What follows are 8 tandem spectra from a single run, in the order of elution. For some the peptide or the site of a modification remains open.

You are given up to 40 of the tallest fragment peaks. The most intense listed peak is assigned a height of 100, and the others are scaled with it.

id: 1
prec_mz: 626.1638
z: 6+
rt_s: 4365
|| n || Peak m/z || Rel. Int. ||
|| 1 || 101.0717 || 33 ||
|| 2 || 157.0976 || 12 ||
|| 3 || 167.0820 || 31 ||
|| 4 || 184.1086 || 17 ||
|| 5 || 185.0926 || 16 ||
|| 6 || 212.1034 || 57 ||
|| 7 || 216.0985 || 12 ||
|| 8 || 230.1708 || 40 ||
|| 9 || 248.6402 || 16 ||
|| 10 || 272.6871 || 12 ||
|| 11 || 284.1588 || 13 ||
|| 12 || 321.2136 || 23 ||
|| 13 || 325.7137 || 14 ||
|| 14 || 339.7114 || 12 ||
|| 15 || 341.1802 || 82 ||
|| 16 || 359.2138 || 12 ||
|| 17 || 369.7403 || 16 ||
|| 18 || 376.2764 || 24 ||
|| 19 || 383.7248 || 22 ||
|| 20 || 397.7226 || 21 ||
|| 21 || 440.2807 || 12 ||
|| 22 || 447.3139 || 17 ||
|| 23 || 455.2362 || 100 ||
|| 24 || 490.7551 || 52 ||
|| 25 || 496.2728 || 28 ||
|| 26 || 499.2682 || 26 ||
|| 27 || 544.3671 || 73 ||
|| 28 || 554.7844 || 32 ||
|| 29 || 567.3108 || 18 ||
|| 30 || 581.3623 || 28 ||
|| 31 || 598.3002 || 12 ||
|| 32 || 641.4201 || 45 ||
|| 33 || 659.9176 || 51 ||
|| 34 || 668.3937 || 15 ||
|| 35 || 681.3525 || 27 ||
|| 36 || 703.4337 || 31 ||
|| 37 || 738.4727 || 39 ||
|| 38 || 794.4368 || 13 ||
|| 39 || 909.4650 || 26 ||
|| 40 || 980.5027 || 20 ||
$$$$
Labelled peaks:
mz,ion
376.2764,y1 +K[TMT6plex]
447.3139,y2 +A
544.3671,y3 +P
272.6871,y3^2+
641.4201,y4 +P
321.2136,y4^2+
738.4727,y5 +P
369.7403,y5^2+
359.2138,b1 +[TMT6plex]-E
496.2728,b2 +H
248.6402,b2^2+
567.3108,b3 +A
284.1588,b3^2+
681.3525,b4 +N
341.1802,b4^2+
794.4368,b5 +I
397.7226,b5^2+
909.4650,b6 +D
455.2362,b6^2+
980.5027,b7 +A
490.7551,b7^2+
554.7844,b8^2+ +Q
598.3002,b9^2+ +S
659.9176,y9-98^2+
703.4337,y10-98^2+
157.0976,internal PS-28
167.0820,internal PS-18
184.1086,internal PN-28
185.0926,internal PS
212.1034,internal PN
216.0985,internal QS
101.0717,immonium Q
230.1708,cleaved tag
What it could be: {"[TMT6plex]-EHANIDAQSGSQAPNPSTTISPGK[TMT6plex]S[Phospho]PPPAK[TMT6plex]": "95%"}

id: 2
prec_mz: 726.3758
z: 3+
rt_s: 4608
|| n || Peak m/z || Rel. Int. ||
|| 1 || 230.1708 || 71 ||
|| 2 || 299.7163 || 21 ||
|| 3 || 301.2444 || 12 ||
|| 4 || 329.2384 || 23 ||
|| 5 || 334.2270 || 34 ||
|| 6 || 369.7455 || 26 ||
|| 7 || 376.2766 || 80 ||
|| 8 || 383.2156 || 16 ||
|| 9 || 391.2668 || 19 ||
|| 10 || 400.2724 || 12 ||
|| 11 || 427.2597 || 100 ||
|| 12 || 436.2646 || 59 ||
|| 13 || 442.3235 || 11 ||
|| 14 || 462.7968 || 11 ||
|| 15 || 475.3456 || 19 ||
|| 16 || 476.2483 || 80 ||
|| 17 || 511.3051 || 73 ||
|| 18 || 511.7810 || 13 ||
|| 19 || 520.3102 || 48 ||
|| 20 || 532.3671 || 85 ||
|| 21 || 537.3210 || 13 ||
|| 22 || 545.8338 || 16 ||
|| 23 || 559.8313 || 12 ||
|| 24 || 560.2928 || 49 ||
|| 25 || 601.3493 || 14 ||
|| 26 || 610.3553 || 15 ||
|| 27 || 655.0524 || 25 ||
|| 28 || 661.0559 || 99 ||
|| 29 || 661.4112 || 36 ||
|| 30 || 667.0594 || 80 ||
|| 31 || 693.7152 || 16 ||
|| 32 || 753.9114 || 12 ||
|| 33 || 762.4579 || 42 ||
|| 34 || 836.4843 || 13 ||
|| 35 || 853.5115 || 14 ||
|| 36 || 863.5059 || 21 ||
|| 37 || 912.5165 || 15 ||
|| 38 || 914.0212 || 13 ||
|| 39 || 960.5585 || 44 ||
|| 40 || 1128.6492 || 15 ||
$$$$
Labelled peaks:
mz,ion
376.2766,y1 +K[TMT6plex]
475.3456,y2 +V
532.3671,y3 +G
661.4112,y4 +E
762.4579,y5 +T
863.5059,y6 +T
960.5585,y7 +P
329.2384,b1 +[TMT6plex]-V
442.3235,b2 +I
299.7163,b3^2+ +R
383.2156,b4^2+ +S[Phospho]
476.2483,b6^2+ +AD
1128.6492,y9-98
334.2270,b4-98^2+
369.7455,b5-98^2+
853.5115,b6-98
427.2597,b6-98^2+
560.2928,b8-98^2+
301.2444,a1
693.7152,parent-98^3+
230.1708,cleaved tag
What it could be: {"[TMT6plex]-VIRS[Phospho]ADVS[Phospho]PTTEGVK[TMT6plex]": "99%"}

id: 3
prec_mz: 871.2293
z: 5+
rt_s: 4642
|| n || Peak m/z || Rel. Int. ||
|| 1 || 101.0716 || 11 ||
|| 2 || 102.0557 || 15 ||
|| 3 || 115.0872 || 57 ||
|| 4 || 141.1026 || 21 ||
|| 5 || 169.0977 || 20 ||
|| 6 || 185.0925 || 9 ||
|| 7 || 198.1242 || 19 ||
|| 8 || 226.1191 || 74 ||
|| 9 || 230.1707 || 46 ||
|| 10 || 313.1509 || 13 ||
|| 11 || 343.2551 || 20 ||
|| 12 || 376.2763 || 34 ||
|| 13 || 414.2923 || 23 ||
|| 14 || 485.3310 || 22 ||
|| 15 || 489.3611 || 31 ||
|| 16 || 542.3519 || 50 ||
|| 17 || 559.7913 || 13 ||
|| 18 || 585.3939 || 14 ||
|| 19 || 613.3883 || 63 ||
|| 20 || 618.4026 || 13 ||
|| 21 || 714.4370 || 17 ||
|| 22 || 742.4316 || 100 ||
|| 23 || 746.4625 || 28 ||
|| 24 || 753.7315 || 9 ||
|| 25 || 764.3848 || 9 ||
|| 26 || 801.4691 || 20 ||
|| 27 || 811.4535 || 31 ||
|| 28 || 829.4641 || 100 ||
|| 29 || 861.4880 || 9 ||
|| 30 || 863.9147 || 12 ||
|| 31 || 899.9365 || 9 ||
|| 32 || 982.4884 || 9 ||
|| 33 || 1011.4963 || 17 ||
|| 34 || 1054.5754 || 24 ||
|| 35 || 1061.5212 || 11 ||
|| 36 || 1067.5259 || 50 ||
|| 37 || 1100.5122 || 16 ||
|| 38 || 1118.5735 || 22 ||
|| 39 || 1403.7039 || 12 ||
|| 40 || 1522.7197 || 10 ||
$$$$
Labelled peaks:
mz,ion
376.2763,y1 +K[TMT6plex]
489.3611,y2 +L
618.4026,y3 +E
746.4625,y4 +Q
861.4880,y5 +D
1118.5735,y7 +PC[Carbamidomethyl]
559.7913,y7^2+
1403.7039,y10 +PTS
343.2551,b1 +[TMT6plex]-L
414.2923,b2 +A
485.3310,b3 +A
542.3519,b4 +G
613.3883,b5 +A
742.4316,b6 +E
829.4641,b7 +S
1054.5754,b9 +PQ
811.4535,b7-18
585.3939,a5
714.4370,a6
801.4691,a7
141.1026,internal PA-28
169.0977,internal PA
185.0925,internal SP
198.1242,internal PQ-28
226.1191,internal PQ
313.1509,internal SPQ
101.0716,immonium Q
102.0557,immonium E
230.1707,cleaved tag
What it could be: {"[TMT6plex]-LAAGAESPQPASGNS[Phospho]PSEDDRSK[TMT6plex]SAPTSPC[Carbamidomethyl]DQELK[TMT6plex]": "40%", "[TMT6plex]-LAAGAESPQPAS[Phospho]GNSPSEDDRSK[TMT6plex]SAPTSPC[Carbamidomethyl]DQELK[TMT6plex]": "10%", "[TMT6plex]-LAAGAESPQPASGNSPSEDDRSK[TMT6plex]S[Phospho]APTSPC[Carbamidomethyl]DQELK[TMT6plex]": "10%", "[TMT6plex]-LAAGAESPQPASGNSPSEDDRS[Phospho]K[TMT6plex]SAPTSPC[Carbamidomethyl]DQELK[TMT6plex]": "10%", "another sequence or form": "30%"}

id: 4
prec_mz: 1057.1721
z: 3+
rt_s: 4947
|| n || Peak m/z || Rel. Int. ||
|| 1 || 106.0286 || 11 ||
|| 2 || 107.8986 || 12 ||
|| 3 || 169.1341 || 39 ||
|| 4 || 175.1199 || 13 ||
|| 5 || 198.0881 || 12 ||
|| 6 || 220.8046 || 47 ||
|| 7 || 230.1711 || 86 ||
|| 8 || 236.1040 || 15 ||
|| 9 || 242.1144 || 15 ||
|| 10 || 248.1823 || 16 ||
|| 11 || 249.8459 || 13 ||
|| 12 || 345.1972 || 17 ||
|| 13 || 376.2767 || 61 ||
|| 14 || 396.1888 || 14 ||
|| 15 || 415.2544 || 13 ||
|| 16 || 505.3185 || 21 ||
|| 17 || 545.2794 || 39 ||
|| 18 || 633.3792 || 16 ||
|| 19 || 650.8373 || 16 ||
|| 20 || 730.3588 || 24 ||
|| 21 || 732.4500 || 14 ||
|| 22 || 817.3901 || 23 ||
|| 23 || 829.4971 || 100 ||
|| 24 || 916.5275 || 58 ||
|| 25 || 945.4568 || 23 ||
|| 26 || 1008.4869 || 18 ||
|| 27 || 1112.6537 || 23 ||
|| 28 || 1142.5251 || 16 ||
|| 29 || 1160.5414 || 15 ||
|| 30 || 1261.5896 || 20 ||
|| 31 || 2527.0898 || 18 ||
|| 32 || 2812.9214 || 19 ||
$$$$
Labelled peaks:
mz,ion
376.2767,y1 +K[TMT6plex]
505.3185,y2 +E
633.3792,y3 +Q
732.4500,y4 +V
829.4971,y5 +P
415.2544,y5^2+
916.5275,y6 +S
1112.6537,y8 +PV
345.1972,b1 +[TMT6plex]-D
545.2794,b3 +AE
730.3588,b6 +AGG
817.3901,b7 +S
945.4568,b8 +Q
1160.5414,b10 +SQ
1261.5896,b11 +T
1142.5251,b10-18
242.1144,internal PGS
230.1711,cleaved tag
What it could be: {"[TMT6plex]-DAEAGGSQSQTPGSTAS[Phospho]SEPVSPVQEK[TMT6plex]": "25%", "[TMT6plex]-DAEAGGSQSQTPGS[Phospho]TASSEPVSPVQEK[TMT6plex]": "25%", "[TMT6plex]-DAEAGGSQSQTPGSTASS[Phospho]EPVSPVQEK[TMT6plex]": "25%", "[TMT6plex]-DAEAGGSQSQTPGST[Phospho]ASSEPVSPVQEK[TMT6plex]": "15%"}

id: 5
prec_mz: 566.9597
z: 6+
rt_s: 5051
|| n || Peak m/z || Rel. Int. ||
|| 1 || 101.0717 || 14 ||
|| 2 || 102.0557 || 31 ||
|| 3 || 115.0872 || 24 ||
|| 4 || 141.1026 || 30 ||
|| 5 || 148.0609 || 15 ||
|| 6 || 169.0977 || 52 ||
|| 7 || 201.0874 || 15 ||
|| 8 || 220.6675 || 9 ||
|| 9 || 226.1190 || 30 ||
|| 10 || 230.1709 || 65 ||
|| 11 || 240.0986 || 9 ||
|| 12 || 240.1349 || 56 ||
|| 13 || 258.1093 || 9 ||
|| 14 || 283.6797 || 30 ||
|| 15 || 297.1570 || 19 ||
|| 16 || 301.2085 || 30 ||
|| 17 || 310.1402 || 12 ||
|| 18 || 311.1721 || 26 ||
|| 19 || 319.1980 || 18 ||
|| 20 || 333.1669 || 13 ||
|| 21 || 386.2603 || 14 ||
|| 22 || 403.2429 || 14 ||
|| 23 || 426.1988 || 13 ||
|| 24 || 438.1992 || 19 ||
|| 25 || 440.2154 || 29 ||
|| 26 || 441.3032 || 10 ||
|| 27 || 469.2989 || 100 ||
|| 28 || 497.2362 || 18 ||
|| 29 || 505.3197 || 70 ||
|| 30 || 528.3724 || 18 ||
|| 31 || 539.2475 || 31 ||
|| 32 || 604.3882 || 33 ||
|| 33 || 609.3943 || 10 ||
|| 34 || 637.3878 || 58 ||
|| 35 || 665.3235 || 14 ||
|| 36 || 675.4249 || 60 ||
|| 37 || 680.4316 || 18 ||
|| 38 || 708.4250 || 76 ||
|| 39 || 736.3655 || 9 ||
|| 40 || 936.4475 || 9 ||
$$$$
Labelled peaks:
mz,ion
148.0609,y1 +E
505.3197,y2 +K[TMT6plex]
604.3882,y3 +V
675.4249,y4 +A
301.2085,b1 +[TMT6plex]-A
469.2989,b3 +PA
637.3878,b5 +PA
708.4250,b6 +A
441.3032,a3
609.3943,a5
680.4316,a6
240.1349,internal APA
297.1570,internal PQA
311.1721,internal APAA
426.1988,internal AEPQ
440.2154,internal PAAAE
497.2362,internal PQAEA
528.3724,internal AVK[TMT6plex]
101.0717,immonium Q
102.0557,immonium E
230.1709,cleaved tag
What it could be: {"[TMT6plex]-APAPAAPAAAEPQAEAPAAAASSEQS[Phospho]VAVK[TMT6plex]E": "45%", "[TMT6plex]-APAPAAPAAAEPQAEAPAAAASS[Phospho]EQSVAVK[TMT6plex]E": "20%", "[TMT6plex]-APAPAAPAAAEPQAEAPAAAAS[Phospho]SEQSVAVK[TMT6plex]E": "20%"}

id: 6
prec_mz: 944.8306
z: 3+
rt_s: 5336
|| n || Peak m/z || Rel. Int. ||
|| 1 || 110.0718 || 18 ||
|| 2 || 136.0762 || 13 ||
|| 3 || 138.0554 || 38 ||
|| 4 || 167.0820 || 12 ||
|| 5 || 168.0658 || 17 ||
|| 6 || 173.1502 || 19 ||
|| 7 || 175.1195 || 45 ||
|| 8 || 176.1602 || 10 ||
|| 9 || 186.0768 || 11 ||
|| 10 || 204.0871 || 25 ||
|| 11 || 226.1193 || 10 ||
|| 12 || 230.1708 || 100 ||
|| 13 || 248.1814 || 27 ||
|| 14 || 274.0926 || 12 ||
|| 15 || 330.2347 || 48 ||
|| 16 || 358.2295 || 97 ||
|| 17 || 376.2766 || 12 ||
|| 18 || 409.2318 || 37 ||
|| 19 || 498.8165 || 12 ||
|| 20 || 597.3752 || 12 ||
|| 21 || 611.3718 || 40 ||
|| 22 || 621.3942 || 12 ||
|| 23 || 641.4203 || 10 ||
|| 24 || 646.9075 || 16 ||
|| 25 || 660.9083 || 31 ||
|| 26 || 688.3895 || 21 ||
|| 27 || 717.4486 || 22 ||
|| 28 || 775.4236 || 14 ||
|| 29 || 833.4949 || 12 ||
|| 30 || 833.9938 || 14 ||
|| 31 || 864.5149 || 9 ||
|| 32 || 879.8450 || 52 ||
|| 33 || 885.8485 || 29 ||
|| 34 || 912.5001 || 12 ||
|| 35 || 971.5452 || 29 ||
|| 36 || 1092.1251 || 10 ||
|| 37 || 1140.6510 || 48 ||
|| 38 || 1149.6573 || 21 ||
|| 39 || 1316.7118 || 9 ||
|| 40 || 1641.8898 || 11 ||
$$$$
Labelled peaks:
mz,ion
175.1195,y1 +R
409.2318,y3 +PH
358.2295,b1 +[TMT6plex]-Q
498.8165,b5^2+
611.3718,b7^2+ +PQ
660.9083,b8^2+ +V
717.4486,b9^2+ +L
688.3895,y6-98
775.4236,y7-98
971.5452,y9-98
833.4949,b11-98^2+
330.2347,a1
226.1193,internal PQ
864.5149,internal PPK[TMT6plex]SPQ
110.0718,immonium H
136.0762,immonium Y
230.1708,cleaved tag
833.9938,b11-98^2+ iso1
What it could be: {"[TMT6plex]-QPPK[TMT6plex]SPQVLYS[Phospho]PVSPLS[Phospho]PHR": "95%"}

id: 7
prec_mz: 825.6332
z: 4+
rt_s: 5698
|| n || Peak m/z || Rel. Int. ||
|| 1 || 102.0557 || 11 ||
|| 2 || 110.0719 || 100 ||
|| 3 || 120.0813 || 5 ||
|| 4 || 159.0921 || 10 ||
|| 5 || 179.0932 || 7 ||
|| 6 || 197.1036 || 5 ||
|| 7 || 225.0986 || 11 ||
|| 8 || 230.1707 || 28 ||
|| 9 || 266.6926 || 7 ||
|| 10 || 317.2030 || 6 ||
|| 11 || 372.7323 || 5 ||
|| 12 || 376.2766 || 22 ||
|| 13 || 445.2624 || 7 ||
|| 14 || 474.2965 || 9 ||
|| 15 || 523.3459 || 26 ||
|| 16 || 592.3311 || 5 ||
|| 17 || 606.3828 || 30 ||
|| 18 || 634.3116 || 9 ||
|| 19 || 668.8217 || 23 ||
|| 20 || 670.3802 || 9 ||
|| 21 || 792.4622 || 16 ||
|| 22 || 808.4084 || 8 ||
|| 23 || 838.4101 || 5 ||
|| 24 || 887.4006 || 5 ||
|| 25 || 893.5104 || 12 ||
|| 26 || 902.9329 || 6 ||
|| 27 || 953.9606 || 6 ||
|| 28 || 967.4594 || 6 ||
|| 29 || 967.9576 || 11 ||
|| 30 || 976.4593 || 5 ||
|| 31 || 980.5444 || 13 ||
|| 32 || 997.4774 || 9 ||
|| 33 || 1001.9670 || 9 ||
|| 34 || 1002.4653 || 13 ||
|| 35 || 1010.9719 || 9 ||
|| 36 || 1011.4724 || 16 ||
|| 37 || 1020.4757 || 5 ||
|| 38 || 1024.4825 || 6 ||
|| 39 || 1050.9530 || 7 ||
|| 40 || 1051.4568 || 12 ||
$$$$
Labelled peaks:
mz,ion
376.2766,y1 +K[TMT6plex]
523.3459,y2 +F
670.3802,y3 +M[Oxidation]
317.2030,b1 +[TMT6plex]-S
445.2624,b2 +Q
592.3311,b3 +F
808.4084,b5 +SE
1024.4825,b7 +SE
634.3116,b9^2+ +SR
887.4006,b13^2+
606.3828,y3-64
792.4622,y4-64
893.5104,y5-64
980.5444,y6-64
967.9576,y14-98^2+
668.8217,b10-98^2+
838.4101,b13-98^2+
902.9329,b14-98^2+
967.4594,b15-98^2+
1010.9719,b16-98^2+
1050.9530,b16-18^2+
1051.4568,b16-17^2+
197.1036,internal SH-28
225.0986,internal SH
102.0557,immonium E
110.0719,immonium H
120.0813,immonium F
159.0921,immonium W
230.1707,cleaved tag
1011.4724,b16-98^2+ iso1
What it could be: {"[TMT6plex]-SQFSESESRS[Phospho]PLEEESHSTWM[Oxidation]FK[TMT6plex]": "98%"}

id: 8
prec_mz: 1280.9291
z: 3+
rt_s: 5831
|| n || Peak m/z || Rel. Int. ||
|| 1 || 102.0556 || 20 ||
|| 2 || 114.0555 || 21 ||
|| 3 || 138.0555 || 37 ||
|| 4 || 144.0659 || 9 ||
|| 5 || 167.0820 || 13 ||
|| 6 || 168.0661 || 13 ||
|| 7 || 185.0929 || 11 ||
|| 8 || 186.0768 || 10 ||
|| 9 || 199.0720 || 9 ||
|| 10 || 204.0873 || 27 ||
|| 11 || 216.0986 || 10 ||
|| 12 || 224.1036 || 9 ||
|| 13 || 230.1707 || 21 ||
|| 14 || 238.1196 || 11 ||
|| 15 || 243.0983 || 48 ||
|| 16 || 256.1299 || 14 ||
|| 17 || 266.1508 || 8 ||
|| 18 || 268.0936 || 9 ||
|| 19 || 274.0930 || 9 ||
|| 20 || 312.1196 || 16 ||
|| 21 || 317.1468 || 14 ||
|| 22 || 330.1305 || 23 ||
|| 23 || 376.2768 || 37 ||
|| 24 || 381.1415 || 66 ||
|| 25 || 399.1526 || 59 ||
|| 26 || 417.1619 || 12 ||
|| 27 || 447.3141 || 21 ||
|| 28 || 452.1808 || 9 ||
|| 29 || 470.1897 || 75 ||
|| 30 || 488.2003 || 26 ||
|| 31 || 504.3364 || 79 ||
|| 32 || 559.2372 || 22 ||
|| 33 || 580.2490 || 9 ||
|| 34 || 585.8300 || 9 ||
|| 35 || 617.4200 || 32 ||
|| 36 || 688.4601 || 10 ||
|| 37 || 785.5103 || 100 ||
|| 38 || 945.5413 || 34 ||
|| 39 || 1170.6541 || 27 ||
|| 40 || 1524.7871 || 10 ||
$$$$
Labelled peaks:
mz,ion
376.2768,y1 +K[TMT6plex]
447.3141,y2 +A
504.3364,y3 +G
617.4200,y4 +L
688.4601,y5 +A
785.5103,y6 +P
945.5413,y7 +C[Carbamidomethyl]
1170.6541,y10 +PGA
585.8300,y10^2+
114.0555,b1 +[Acetyl]-A
243.0983,b2 +E
330.1305,b3 +S
417.1619,b4 +S
488.2003,b5 +A
559.2372,b6 +A
1524.7871,y16-18
312.1196,b3-18
399.1526,b4-18
470.1897,b5-18
167.0820,internal PS-18
185.0929,internal PS
216.0986,internal SGA
238.1196,internal PSA-18
256.1299,internal PSA
317.1468,internal SSAA
102.0556,immonium E
230.1707,cleaved tag
What it could be: {"[Acetyl]-AESSAATQS[Phospho]PSVSSSSSGAEPSALGGGGGSPGAC[Carbamidomethyl]PALGAK[TMT6plex]": "50%", "[Acetyl]-AESSAATQSPSVSSSSSGAEPSALGGGGGS[Phospho]PGAC[Carbamidomethyl]PALGAK[TMT6plex]": "25%", "another sequence or form": "25%"}

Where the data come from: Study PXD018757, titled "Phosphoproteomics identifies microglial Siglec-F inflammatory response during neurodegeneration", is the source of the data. Taxonomy: Mus musculus. Experimental condition: method: TMT labelled, phosphopeptide enrichment, LC-MS/MS. The digestion used trypsin. Fragmented using HCD.